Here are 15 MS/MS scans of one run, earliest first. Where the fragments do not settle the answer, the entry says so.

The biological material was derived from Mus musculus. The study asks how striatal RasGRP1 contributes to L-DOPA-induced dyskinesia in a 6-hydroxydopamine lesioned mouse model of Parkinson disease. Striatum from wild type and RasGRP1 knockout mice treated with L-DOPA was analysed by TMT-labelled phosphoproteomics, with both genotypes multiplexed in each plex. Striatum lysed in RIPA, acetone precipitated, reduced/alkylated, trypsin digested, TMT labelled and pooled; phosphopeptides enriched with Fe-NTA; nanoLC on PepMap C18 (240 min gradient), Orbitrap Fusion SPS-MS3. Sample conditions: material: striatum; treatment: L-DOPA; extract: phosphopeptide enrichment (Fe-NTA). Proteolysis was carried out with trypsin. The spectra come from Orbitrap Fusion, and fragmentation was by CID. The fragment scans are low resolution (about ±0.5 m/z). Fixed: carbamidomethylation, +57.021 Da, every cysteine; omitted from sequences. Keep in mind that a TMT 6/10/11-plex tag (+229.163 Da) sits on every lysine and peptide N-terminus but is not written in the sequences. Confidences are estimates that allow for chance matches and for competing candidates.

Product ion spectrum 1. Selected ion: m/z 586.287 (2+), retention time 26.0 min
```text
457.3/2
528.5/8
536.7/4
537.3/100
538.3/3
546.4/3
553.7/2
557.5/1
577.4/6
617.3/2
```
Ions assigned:
ion	m/z
p-98^2	537.3
p-18^2	577.4
Candidates:
* NTAS(ph)LNSR	less likely
* NTASLNS(ph)R	less likely
* NT(ph)ASLNSR	less likely
Localization is not certain.
Measured neutral mass: 1170.559 Da

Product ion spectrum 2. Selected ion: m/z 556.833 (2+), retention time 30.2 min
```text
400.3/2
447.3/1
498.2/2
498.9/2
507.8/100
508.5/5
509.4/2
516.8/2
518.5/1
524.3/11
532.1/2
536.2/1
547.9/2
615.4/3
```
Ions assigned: no assignments
Candidates: no peptide assigned
Measured neutral mass: 1111.651 Da

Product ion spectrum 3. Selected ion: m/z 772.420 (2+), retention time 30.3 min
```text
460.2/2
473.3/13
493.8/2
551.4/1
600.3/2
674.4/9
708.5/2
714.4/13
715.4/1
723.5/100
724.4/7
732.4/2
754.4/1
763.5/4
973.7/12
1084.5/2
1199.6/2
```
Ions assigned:
ion	m/z
p-98^2	723.5
y2	473.3
b5-98	973.7
p-18^2	763.5
b2	460.2
Candidates:
* DDKSS(ph)PK	highly likely
* DDKS(ph)SPK	less likely
Localization is not certain.
Mods: phosphorylation on S5 | Matched intensity: 75% | Measured neutral mass: 1542.825 Da

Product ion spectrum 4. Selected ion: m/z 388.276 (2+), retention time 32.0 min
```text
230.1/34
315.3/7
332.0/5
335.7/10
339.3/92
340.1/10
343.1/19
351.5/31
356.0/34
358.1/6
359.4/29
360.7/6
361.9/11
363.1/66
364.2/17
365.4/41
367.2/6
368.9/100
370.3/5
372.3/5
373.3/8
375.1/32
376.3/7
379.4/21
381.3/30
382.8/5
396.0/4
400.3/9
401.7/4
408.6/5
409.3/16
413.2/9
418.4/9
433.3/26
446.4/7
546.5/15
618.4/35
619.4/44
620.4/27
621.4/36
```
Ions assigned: no assignments
Candidates: not identified
Measured neutral mass: 774.537 Da

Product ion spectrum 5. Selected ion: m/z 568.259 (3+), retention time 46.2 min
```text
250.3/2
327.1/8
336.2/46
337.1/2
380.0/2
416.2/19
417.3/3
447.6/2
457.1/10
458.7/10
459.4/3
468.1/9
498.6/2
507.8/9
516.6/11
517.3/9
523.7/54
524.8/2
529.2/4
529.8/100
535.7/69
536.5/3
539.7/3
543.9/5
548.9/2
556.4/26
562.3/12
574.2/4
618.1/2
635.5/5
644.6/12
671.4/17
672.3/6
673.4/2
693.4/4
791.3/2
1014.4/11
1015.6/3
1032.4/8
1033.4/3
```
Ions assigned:
ion	m/z
p-98^3	535.7
y7^2	336.2
b9-18^2 or y6-18	556.4
y4	416.2
y7	671.4
p-18^3	562.3
b11^2	644.6
b8^2 or b9-98^2	516.6
b8-18	1014.4
y10^2	457.1
b8-98^2	468.1
b8-18^2	507.8
y5	517.3
y7-18^2	327.1
b8	1032.4
b11-18^2	635.5
b5-98	693.4
y6	574.2
b8-18 isotope	1015.6
y4 isotope	417.3
b8 isotope	1033.4
b5	791.3
Candidates:
* SGYSS(ph)PGSPGTPGSR	about even
* S(ph)GYSSPGSPGTPGSR	less likely
* SGY(ph)SSPGSPGTPGSR	less likely
* SGYS(ph)SPGSPGTPGSR	less likely
Localization is not certain.
Measured neutral mass: 1701.755 Da

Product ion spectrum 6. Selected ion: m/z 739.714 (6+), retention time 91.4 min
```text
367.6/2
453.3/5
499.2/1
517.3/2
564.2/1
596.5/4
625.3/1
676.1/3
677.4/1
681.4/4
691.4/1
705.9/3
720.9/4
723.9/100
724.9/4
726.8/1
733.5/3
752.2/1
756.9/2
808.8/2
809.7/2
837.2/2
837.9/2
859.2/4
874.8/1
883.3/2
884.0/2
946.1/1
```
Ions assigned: no assignments
Candidates: no confident match
Measured neutral mass: 4432.240 Da

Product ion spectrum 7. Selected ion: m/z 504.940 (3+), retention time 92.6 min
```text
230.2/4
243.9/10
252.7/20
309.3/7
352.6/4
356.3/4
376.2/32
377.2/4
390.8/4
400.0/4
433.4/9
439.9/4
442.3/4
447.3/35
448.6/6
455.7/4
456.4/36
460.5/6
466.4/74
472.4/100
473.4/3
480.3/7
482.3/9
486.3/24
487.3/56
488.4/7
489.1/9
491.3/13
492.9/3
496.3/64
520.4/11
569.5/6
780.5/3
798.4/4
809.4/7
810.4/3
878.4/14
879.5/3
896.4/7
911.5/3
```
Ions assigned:
ion	m/z
p-98^3	472.4
a2 or y6^2	466.4
b7-18^2	496.3
y2-17	487.3
b7-98^2	456.4
y1	376.2
y2-18	486.3
y2^2	252.7
b6-18	878.4
b8-98^2	520.4
b5	809.4
y3^2	309.3
b6	896.4
y2-17 isotope	488.4
b8^2	569.5
y1 isotope	377.2
b6-98^2	400.0
b5-98^2	356.3
b6-98	798.4
b7-98	911.5
b6-18 isotope	879.5
b5 isotope	810.4
Candidates:
* S(ph)PSIDSIQK	highly likely
Mods: phosphorylation on S1 | Matched intensity: 78% | Measured neutral mass: 1511.798 Da

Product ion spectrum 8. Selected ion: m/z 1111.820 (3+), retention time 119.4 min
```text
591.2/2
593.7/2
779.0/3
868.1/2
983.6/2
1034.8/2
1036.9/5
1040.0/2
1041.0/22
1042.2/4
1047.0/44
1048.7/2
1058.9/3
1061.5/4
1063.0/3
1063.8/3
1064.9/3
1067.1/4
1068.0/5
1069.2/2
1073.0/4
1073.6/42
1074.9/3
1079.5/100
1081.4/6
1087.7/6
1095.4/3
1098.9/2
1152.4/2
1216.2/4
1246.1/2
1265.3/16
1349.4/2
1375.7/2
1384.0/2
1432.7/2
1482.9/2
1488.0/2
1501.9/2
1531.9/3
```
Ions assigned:
ion	m/z
p-98^3	1079.5
b25-98^2	1265.3
y16-98^2	868.1
y9^2	593.7
Candidates:
* AEGATLSNATGAVESTSQAGDRGS(ph)VSS(ph)YDR	less likely
* AEGATLSNATGAVESTSQAGDRGS(ph)VS(ph)SYDR	less likely
* AEGATLSNATGAVESTSQAGDRGSVS(ph)S(ph)YDR	less likely
Localization is not certain.
Measured neutral mass: 3332.438 Da

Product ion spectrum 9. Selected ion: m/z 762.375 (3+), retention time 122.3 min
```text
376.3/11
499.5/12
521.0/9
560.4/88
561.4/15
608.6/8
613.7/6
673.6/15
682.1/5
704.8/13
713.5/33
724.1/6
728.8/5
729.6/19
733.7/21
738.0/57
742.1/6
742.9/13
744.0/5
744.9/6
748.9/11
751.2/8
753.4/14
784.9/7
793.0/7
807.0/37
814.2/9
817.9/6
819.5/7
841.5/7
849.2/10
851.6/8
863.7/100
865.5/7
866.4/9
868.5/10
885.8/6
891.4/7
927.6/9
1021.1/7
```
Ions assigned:
ion	m/z
b13^2	863.7
y3	560.4
b12^2	807.0
b11^2	733.7
y3 isotope	561.4
y4	673.6
b10^2	704.8
y1	376.3
b6-98	866.4
y13-98^2	817.9
Candidates:
* VHSDS(ph)ETDDIGFIPSK	less likely
* VHS(ph)DSETDDIGFIPSK	less likely
* VHSDSET(ph)DDIGFIPSK	less likely
Localization is not certain.
Measured neutral mass: 2284.103 Da

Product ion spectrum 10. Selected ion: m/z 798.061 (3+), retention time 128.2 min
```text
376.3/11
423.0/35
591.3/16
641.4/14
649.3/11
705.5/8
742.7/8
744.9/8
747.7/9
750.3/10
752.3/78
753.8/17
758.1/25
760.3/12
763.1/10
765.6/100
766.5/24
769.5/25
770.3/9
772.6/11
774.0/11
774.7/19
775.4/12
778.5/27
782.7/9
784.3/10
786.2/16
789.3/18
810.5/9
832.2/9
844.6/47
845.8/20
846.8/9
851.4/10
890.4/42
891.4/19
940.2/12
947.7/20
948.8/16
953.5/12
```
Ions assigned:
ion	m/z
p-98^3	765.6
y11^2	752.3
y5	844.6
b6	890.4
y5^2	423.0
y5 isotope	845.8
b13-98^2 or b12^2	774.7
b6 isotope	891.4
y1	376.3
Candidates:
* ESSDNQPPS(ph)PSLPEELK	about even
* ESSDNQPPSPS(ph)LPEELK	less likely
Localization is not certain.
Measured neutral mass: 2391.161 Da

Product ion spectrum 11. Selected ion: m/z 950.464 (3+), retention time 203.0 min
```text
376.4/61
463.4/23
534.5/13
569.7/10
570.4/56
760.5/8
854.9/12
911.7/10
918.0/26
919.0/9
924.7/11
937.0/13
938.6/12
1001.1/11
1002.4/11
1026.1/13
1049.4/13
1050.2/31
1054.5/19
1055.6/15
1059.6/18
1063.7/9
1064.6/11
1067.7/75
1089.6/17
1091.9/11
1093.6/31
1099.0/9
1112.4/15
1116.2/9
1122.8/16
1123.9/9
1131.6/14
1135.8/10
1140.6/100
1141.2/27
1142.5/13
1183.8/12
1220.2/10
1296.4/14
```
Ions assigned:
ion	m/z
b18^2	1140.6
y1	376.4
y3	570.4
p-98^3	918.0
b7	1059.6
b18-18^2	1131.6
y8	1142.5
b6	1002.4
b18-98^2	1091.9
y15^2	924.7
Candidates:
* CNS(ph)LAFGGYLSEVVEENTPPK	about even
* CNSLAFGGYLS(ph)EVVEENTPPK	less likely
* CNSLAFGGYLSEVVEENT(ph)PPK	less likely
Localization is not certain.
Measured neutral mass: 2848.370 Da

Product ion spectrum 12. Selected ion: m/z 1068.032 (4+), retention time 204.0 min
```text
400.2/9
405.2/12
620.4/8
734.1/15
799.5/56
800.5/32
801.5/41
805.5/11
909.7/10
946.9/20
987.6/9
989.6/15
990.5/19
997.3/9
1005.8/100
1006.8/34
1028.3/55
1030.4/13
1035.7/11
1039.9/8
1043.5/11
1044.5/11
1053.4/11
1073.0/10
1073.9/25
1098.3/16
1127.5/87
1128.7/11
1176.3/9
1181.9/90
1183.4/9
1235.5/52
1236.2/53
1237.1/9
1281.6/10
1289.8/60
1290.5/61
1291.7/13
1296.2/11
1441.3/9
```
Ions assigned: no assignments
Candidates: unassigned
Measured neutral mass: 4268.099 Da

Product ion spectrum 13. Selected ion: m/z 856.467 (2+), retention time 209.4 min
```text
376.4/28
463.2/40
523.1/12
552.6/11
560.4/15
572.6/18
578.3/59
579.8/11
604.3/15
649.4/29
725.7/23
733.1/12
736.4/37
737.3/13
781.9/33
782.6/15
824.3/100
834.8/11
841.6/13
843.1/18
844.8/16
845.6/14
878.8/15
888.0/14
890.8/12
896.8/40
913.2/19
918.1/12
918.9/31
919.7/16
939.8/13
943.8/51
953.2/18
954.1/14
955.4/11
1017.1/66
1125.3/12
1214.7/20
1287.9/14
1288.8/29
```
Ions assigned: no assignments
Candidates: no confident match
Measured neutral mass: 1710.919 Da

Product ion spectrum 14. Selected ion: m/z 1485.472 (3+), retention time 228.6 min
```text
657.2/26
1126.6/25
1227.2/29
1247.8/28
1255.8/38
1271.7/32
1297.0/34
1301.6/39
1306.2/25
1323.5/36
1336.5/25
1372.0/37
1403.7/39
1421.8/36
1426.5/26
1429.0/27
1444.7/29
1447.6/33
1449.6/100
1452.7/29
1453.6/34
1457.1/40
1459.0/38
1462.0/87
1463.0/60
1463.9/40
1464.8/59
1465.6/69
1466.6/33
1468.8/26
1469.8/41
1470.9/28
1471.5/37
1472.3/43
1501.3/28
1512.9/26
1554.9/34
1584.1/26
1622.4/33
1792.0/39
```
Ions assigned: no assignments
Candidates: no reliable match
Measured neutral mass: 4453.394 Da

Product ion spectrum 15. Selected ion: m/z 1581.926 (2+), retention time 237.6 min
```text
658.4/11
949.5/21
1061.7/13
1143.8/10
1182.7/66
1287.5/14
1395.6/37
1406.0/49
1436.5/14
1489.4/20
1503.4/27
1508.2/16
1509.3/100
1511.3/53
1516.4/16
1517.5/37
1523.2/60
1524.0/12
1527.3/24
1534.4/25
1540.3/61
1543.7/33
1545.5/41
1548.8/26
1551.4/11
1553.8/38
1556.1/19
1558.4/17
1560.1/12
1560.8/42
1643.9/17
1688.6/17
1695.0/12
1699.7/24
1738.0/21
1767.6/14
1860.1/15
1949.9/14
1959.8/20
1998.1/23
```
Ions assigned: no assignments
Candidates: unassigned
Measured neutral mass: 3161.837 Da